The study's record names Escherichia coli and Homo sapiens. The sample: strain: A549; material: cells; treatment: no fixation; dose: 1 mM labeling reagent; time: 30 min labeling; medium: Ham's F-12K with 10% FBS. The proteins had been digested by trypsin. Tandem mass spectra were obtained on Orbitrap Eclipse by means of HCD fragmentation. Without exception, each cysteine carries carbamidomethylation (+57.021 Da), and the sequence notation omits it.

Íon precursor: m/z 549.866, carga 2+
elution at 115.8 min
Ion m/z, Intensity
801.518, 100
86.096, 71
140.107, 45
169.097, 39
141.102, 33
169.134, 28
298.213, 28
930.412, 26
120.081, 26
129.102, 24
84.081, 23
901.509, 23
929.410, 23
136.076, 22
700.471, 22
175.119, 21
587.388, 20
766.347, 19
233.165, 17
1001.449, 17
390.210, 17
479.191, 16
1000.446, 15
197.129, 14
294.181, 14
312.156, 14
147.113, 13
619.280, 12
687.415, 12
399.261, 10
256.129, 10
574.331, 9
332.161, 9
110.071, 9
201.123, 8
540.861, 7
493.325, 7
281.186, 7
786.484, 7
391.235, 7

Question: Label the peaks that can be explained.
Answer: {"175.119": "y1 +R", "587.388": "y5", "700.471": "y6 +I", "801.518": "y7 +T", "493.325": "y8^2 +K[+56.0262]", "298.213": "b2 +LK[+56.0262]", "399.261": "b3 +T", "281.186": "b2-17", "540.861": "precursor-18^2", "86.096": "immonium L/I"}

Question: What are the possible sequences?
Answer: LK[+56.0262]TISLVIR, highly likely

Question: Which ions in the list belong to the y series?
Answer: y1, y5, y6, y7 and y8.